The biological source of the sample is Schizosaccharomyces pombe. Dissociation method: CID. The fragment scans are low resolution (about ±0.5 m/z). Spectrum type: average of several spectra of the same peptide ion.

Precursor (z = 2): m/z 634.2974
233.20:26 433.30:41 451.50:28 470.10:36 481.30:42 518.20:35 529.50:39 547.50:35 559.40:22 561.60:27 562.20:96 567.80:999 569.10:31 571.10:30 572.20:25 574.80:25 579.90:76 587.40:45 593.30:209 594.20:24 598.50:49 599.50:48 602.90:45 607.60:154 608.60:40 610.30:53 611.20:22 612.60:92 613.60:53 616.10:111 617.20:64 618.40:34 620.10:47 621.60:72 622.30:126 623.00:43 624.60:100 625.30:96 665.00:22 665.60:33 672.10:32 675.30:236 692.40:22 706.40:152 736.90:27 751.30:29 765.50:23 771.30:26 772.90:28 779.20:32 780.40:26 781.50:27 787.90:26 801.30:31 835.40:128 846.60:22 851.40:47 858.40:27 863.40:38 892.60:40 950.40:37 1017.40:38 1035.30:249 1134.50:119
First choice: AVFDELC[+57.0215]SLVD
Estimated confidence: confident
Modifications: carbamidomethylation on C7; Explained intensity: 25%; Backbone bonds with an ion: 5 of 10; Source protein: Signal recognition particle subunit SRP54 (srp54, P21565); Residues the ladder does not order: A1-F3, D4-E5, C7-L9
Fragment annotation: 233.20 y2, 562.20 b5, 593.30 y5, 594.20 y5 iso1, 625.30 parent-H2O²⁺, 675.30 b6, 706.40 y6, 835.40 y7 or b7, 950.40 y8, 1017.40 b9-H2O, 1134.50 b10